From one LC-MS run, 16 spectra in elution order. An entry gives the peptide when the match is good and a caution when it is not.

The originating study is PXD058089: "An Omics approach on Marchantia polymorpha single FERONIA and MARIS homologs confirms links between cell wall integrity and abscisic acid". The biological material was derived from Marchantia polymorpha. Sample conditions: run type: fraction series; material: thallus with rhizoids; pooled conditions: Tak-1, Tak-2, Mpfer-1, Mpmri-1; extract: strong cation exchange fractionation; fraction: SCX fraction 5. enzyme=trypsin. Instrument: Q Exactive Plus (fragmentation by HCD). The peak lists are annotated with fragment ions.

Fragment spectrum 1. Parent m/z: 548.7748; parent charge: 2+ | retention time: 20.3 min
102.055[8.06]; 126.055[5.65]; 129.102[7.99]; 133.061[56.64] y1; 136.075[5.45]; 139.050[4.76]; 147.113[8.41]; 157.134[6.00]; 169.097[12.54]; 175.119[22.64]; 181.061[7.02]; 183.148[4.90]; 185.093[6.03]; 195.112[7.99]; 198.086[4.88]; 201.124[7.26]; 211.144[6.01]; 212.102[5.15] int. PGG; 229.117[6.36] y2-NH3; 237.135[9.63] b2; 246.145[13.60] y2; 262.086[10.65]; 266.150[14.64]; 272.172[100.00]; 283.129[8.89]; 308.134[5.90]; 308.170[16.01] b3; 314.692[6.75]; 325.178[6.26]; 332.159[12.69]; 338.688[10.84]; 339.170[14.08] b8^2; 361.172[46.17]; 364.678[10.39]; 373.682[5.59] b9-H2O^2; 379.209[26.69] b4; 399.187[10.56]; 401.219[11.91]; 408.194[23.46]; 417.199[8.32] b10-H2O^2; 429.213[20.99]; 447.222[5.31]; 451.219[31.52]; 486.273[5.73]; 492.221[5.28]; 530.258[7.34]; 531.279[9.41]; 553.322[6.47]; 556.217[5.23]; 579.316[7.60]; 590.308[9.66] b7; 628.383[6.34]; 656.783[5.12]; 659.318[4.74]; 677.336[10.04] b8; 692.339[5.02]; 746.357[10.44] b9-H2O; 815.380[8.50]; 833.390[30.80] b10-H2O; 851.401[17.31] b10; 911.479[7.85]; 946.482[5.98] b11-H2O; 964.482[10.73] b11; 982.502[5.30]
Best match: VHAAPGGSSSLN
Estimated probability: 0.99
Intensity explained: 32% | Backbone bonds with an ion: 7 of 11 | From protein: Protein SPIRAL1-like 1 (Mp_4g11160, A0AAF6B8Q2) | Termini: one end was not made by the enzyme

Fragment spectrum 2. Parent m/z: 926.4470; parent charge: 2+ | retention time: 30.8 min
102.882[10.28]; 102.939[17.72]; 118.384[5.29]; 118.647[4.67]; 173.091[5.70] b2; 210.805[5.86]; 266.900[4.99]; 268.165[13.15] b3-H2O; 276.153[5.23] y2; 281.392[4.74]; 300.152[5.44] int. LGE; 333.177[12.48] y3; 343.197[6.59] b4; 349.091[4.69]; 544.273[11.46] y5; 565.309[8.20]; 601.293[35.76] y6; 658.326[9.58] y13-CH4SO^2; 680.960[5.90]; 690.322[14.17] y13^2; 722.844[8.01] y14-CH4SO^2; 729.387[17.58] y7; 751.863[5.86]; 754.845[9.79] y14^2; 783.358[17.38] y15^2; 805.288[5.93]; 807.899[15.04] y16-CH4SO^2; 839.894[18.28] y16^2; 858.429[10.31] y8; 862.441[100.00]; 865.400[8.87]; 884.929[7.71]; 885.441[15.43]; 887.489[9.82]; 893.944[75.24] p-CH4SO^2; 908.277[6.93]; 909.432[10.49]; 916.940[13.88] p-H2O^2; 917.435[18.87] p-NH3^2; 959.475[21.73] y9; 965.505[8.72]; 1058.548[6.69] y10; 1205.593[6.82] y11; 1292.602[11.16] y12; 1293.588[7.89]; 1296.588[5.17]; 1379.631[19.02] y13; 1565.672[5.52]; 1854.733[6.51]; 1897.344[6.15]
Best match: ATLGESSM[Oxidation]VTEKGPNGEK selected as M+1
Estimated probability: 0.99
Intensity explained: 58% | Backbone bonds with an ion: 14 of 17

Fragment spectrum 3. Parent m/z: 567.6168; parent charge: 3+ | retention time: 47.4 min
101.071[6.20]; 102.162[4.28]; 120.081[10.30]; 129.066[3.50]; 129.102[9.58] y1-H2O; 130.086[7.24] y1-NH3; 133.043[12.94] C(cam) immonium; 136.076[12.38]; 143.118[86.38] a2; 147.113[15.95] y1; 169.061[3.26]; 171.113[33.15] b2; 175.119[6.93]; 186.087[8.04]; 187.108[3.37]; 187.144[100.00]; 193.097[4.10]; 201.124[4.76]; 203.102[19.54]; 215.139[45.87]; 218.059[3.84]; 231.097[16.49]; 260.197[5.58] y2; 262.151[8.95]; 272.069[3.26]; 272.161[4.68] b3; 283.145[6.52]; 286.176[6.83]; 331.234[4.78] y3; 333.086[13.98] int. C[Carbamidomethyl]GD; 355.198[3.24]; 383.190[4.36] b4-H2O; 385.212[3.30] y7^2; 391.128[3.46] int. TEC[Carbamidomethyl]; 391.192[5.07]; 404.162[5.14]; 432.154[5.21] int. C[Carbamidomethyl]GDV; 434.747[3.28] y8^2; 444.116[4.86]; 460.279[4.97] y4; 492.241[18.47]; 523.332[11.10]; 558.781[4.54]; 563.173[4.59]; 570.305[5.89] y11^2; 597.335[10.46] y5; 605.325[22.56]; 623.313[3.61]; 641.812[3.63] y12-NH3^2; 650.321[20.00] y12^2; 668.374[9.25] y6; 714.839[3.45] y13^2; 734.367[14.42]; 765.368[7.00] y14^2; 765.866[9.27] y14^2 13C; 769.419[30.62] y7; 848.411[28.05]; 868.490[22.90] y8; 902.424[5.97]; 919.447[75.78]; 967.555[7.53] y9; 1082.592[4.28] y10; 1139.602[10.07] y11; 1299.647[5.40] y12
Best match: AVTEC[Carbamidomethyl]GDVVTAHEALK selected as M+1
Estimated probability: 0.99
Intensity explained: 43% | Backbone bonds with an ion: 14 of 15

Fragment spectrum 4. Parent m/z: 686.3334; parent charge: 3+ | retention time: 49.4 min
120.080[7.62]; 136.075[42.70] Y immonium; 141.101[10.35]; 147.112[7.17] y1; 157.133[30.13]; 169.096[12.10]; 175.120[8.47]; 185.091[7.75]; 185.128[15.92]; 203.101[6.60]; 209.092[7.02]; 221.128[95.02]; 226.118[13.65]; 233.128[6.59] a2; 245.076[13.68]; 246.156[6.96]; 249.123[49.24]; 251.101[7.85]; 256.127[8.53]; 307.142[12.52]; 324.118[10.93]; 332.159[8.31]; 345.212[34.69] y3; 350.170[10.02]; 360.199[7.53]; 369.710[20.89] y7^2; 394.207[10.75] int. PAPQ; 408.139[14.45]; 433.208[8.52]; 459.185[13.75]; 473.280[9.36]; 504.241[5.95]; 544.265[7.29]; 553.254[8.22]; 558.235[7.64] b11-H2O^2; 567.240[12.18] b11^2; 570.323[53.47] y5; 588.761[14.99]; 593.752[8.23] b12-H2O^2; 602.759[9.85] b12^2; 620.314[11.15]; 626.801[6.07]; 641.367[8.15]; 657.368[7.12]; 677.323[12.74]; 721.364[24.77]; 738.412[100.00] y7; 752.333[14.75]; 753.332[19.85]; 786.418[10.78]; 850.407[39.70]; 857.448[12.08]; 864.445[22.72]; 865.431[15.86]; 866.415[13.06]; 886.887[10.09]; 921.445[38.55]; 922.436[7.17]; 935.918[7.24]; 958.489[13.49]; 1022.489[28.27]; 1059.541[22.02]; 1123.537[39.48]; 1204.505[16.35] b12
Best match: YPEDKEGDAAGALPAPQPTK selected as M+2
Estimated probability: 0.80

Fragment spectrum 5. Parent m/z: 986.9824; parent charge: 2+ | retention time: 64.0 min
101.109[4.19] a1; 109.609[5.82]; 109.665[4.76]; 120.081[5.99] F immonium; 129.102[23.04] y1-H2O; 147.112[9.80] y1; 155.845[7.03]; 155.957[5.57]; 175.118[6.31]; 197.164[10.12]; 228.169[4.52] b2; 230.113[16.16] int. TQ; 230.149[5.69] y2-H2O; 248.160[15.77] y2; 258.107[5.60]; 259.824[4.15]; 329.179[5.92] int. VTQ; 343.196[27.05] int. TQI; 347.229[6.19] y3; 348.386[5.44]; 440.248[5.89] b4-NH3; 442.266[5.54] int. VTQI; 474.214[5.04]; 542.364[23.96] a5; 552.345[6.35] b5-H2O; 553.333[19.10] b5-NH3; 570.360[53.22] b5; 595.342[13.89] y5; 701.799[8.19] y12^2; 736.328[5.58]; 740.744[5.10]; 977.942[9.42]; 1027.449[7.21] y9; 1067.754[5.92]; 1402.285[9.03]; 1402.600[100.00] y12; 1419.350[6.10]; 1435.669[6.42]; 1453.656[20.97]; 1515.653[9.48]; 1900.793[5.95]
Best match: KVTQIPYDDDSDTFVTK selected as M+1
Estimated probability: 0.90
Intensity explained: 72% | Backbone bonds with an ion: 7 of 16

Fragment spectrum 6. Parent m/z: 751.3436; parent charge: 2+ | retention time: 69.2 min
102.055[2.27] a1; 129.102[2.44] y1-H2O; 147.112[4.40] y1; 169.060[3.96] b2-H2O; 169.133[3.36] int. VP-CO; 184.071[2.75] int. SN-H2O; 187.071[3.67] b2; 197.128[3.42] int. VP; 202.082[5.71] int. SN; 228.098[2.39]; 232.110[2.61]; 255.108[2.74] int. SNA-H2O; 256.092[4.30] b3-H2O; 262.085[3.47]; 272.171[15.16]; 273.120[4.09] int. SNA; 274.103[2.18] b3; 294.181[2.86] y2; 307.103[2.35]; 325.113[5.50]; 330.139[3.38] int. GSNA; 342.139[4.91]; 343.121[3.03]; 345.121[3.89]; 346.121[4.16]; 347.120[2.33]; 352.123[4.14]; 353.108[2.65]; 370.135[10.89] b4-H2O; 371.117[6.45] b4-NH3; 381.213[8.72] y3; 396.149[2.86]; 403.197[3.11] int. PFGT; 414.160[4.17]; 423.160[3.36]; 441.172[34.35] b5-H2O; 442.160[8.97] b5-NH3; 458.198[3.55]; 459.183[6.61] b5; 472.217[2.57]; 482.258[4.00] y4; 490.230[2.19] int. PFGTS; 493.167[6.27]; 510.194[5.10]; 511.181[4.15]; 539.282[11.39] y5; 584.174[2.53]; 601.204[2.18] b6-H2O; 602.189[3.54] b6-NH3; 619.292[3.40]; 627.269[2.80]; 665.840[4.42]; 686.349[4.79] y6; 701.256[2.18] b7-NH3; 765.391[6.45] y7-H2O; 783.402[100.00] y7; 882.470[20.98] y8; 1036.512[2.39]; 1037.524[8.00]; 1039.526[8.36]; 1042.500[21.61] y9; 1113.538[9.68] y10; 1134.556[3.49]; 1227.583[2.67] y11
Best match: EGSNAC[Carbamidomethyl]VPFGTSFK selected as M+1
Estimated probability: 0.99
Intensity explained: 72% | Backbone bonds with an ion: 12 of 13

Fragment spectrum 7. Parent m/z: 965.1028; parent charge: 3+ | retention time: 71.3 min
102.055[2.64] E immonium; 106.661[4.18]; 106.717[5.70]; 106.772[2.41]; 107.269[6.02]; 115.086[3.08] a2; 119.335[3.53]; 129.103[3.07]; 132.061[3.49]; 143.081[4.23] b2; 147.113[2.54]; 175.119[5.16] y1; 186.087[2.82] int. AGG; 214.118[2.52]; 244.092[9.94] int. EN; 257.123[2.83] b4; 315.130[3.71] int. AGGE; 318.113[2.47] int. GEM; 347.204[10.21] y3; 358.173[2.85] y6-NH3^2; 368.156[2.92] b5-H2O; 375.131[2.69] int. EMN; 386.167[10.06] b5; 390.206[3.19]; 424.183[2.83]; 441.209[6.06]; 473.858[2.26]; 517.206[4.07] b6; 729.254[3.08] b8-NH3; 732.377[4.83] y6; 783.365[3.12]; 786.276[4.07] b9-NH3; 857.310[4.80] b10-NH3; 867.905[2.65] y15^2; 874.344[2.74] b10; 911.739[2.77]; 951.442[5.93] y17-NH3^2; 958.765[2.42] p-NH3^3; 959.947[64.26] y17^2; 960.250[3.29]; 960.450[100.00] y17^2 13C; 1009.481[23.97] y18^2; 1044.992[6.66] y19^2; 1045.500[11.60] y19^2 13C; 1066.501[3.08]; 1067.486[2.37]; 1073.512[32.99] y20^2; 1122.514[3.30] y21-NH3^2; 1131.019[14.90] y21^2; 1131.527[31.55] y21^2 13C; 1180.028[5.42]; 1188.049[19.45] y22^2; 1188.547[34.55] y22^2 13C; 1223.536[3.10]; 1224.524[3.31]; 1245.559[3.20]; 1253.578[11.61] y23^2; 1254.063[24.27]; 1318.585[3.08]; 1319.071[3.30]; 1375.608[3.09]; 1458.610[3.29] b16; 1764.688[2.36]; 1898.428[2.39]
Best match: AAGGEMNDGAVPSAVMTEENIDRNDTAR selected as M+2
Estimated probability: 0.85
Next best: AAGGEMN[Deamidated]DGAVPSAVMTEENIDRNDTAR selected as M+1 (0.10)
Intensity explained: 80% | Backbone bonds with an ion: 14 of 27 | From protein: VOC domain-containing protein (AXG93_2953s1010, A0A176WMS5)

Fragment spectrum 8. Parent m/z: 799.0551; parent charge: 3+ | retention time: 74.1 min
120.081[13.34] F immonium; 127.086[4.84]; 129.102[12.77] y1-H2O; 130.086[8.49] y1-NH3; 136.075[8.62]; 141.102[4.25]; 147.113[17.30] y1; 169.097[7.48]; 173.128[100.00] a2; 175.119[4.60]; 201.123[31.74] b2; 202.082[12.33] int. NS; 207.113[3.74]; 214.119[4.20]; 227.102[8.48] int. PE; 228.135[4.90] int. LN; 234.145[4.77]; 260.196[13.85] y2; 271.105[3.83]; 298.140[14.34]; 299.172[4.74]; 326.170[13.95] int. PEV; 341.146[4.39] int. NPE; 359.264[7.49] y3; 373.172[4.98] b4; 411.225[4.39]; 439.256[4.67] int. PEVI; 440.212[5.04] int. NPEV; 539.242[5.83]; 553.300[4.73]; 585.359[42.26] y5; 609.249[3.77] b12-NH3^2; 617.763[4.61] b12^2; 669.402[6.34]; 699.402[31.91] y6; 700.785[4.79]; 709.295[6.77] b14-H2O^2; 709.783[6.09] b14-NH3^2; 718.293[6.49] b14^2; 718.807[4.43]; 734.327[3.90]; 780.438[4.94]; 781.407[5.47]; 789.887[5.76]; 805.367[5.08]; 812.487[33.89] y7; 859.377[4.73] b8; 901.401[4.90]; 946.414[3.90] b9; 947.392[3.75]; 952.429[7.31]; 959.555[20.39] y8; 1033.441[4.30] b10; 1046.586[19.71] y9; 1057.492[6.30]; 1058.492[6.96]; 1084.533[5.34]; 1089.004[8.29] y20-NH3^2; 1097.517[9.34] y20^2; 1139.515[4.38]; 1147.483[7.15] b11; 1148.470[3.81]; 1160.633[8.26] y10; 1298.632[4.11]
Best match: SLGDEKDNSSNSNSFLNPEVIK selected as M+1
Estimated probability: 0.99
Intensity explained: 74% | Backbone bonds with an ion: 15 of 21

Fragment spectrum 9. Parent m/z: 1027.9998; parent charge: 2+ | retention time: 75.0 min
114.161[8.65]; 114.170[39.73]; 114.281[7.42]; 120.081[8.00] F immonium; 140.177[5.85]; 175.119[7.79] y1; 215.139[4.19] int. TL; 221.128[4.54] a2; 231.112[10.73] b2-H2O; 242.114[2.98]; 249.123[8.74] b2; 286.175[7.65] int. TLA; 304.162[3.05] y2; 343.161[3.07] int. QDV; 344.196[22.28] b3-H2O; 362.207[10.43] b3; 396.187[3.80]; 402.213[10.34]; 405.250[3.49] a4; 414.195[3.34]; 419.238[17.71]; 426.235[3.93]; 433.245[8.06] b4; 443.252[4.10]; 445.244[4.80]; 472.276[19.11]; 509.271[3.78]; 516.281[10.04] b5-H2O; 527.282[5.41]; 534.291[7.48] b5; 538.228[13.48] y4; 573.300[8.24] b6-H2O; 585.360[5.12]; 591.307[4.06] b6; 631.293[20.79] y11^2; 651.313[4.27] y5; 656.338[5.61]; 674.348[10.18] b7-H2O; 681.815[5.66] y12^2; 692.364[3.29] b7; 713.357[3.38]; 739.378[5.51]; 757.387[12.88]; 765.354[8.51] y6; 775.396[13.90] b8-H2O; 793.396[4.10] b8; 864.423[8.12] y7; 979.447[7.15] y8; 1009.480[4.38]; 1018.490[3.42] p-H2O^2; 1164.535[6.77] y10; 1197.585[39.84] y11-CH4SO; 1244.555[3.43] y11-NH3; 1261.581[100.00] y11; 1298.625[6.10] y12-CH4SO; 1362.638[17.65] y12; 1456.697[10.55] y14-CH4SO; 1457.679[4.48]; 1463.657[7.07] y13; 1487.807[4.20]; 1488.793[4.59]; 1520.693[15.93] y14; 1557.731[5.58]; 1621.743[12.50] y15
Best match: FTLATGTTPGQDVNLSM[Oxidation]ER selected as M+1
Estimated probability: 0.99
Intensity explained: 70% | Backbone bonds with an ion: 15 of 18 | From protein: valine--tRNA ligase (AXG93_723s1110, A0A176VBH3)

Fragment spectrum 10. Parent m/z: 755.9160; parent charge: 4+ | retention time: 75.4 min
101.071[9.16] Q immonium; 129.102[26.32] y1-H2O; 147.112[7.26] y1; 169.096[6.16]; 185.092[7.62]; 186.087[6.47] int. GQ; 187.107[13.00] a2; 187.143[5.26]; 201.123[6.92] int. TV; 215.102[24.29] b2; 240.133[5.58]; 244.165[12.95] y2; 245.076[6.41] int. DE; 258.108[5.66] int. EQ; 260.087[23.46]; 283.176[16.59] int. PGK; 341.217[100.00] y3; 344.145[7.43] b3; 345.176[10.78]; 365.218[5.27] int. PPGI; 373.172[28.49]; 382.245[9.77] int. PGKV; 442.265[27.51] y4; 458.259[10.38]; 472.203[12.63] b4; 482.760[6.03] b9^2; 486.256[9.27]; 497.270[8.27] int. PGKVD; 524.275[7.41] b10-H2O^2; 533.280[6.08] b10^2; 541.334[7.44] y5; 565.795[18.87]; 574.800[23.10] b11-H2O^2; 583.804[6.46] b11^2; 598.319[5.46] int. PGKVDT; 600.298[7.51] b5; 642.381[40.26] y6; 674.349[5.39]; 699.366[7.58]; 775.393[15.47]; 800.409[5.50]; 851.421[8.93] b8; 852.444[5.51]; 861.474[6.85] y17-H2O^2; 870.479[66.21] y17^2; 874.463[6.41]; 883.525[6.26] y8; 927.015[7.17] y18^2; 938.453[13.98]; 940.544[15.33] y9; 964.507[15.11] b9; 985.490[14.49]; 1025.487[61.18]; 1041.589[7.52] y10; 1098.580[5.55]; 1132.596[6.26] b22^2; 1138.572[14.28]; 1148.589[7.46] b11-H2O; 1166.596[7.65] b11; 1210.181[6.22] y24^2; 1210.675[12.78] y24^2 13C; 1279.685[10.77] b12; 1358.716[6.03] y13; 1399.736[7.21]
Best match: VDEQKPPGITTLPGKVDTTTGQITVTPPK selected as M+2
Estimated probability: 0.99
Intensity explained: 68% | Backbone bonds with an ion: 20 of 28 | From protein: Uncharacterized protein (Mp_3g19350, A0AAF6B2I9)

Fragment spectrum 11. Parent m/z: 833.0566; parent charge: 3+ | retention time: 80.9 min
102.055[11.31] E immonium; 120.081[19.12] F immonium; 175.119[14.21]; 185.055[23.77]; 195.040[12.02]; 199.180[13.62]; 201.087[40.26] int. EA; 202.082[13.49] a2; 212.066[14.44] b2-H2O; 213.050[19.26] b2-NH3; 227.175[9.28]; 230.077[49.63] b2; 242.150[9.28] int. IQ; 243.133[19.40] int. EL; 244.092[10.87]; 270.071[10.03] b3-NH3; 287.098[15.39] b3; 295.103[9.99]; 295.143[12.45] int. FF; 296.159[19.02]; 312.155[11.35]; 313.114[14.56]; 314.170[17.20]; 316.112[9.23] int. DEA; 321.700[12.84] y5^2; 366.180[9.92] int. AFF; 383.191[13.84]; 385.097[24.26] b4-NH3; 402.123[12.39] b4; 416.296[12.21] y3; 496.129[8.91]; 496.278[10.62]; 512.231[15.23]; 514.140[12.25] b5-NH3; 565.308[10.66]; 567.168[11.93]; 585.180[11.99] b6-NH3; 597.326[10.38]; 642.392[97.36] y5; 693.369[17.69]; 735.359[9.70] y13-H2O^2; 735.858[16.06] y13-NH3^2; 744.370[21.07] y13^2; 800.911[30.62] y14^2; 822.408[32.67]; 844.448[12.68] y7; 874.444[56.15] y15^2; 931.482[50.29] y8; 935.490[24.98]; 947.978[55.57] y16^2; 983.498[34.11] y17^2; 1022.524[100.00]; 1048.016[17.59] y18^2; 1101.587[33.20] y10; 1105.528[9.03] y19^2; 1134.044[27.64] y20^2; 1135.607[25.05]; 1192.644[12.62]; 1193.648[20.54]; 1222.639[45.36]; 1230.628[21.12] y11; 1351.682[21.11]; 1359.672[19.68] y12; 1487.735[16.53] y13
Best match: DNGDEAFFIQEEGISSDPELRK selected as M+1
Estimated probability: 0.99
Intensity explained: 62% | Backbone bonds with an ion: 15 of 21

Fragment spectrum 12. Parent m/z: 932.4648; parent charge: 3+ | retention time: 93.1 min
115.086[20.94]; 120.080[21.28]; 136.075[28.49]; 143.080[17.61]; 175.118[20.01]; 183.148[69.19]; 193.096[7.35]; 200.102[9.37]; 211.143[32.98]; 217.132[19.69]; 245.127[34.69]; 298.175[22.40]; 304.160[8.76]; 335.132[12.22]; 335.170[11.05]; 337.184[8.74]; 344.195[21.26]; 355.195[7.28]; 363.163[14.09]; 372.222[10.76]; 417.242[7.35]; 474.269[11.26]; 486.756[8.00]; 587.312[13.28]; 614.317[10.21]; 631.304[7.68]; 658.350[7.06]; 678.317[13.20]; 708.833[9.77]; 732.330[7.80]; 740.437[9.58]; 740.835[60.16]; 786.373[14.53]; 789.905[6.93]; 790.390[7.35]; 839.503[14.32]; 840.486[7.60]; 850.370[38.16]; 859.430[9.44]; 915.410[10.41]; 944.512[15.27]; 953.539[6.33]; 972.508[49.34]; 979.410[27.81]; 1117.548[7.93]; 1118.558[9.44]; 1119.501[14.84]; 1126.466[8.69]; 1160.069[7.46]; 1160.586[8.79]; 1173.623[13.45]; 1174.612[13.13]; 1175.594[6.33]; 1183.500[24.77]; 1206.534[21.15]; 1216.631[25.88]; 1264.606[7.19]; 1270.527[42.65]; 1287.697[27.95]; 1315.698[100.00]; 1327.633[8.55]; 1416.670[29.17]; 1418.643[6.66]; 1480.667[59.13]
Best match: no confident match

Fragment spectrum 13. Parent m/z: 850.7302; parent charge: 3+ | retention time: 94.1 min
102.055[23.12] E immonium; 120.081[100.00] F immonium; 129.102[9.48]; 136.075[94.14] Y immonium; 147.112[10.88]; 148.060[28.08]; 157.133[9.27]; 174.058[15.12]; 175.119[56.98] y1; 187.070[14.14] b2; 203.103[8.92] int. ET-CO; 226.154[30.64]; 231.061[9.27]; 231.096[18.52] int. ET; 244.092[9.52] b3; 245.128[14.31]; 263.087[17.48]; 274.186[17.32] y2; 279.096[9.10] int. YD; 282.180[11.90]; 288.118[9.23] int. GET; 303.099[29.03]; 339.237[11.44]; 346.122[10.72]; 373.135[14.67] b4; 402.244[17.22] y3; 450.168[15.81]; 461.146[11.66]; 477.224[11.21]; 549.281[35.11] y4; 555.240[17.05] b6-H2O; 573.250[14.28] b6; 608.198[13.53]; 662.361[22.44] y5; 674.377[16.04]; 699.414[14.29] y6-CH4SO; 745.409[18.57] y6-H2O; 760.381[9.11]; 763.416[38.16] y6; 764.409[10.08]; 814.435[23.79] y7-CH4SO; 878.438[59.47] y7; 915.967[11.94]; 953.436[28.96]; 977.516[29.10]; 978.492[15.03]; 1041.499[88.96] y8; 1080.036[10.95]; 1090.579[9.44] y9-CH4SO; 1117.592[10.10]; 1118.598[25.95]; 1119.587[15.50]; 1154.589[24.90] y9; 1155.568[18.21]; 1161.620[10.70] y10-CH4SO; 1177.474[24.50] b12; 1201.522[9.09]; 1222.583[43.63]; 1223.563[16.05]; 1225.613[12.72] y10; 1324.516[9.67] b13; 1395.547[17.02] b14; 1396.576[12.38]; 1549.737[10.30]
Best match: ADGETVGMETEGFAIYDTLM[Oxidation]QVR selected as M+1
Estimated probability: 0.90
Intensity explained: 60% | Backbone bonds with an ion: 15 of 22 | From protein: ATP-dependent Clp protease proteolytic subunit (AXG93_1433s1320, A0A176WA01)

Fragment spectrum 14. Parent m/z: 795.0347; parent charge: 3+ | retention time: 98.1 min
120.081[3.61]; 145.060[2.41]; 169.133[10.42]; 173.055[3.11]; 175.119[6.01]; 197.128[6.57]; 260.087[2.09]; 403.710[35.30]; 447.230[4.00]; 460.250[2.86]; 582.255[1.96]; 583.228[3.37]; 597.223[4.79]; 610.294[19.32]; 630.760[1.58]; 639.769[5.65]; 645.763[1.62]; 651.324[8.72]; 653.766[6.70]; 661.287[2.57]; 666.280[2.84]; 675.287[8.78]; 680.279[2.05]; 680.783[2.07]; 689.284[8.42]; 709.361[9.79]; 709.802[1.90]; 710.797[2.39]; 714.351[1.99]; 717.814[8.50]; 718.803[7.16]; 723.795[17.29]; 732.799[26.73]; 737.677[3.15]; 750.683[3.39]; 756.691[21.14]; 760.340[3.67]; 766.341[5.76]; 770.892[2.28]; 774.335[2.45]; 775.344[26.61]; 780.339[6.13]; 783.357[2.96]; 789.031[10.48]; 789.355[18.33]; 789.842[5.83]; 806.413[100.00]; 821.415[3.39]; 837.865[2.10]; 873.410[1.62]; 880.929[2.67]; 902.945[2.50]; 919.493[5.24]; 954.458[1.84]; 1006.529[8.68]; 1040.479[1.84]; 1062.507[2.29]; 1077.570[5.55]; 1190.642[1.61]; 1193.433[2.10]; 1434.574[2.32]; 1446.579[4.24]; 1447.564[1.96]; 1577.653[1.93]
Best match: not identified

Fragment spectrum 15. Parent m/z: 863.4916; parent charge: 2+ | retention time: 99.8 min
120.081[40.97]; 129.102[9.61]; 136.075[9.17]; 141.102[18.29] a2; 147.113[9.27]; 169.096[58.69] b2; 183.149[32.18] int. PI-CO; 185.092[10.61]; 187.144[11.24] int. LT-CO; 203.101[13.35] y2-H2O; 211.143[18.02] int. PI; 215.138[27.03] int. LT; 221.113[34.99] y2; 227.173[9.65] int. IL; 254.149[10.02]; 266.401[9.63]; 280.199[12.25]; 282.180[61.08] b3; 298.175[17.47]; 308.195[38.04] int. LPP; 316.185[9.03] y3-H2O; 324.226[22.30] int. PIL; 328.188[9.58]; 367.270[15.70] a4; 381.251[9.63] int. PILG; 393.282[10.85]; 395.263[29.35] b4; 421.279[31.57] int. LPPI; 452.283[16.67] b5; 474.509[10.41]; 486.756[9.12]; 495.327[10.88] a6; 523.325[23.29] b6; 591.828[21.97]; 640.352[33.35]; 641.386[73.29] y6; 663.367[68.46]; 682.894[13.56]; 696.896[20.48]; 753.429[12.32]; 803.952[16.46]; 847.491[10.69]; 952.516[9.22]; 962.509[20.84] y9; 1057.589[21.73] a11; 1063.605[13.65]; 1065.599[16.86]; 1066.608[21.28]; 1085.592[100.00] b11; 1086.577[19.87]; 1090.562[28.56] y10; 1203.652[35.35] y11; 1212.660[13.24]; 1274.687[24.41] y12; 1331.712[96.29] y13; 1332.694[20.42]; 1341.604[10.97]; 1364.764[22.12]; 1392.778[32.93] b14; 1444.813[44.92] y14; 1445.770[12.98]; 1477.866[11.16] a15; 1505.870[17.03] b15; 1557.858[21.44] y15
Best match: APILGALQDALPPILTT, carrying a sodium ion in place of a proton (+21.982 Da) at an undetermined site
Estimated probability: 0.90

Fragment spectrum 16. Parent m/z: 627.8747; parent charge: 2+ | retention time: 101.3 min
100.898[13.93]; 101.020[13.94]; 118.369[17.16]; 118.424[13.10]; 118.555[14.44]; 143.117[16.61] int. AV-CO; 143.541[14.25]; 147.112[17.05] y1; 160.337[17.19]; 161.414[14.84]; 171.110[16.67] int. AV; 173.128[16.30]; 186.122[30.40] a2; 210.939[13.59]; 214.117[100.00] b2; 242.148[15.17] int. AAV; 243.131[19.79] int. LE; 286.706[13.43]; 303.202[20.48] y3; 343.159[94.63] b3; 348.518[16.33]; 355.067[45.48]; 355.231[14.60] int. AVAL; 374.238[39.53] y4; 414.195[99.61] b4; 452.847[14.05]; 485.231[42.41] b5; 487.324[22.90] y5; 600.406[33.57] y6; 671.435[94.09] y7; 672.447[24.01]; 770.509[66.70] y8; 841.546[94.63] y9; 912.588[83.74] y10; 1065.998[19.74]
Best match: [Carbamyl]-GLEAAVALLAGVK
Estimated probability: 0.90
Intensity explained: 77% | Backbone bonds with an ion: 10 of 12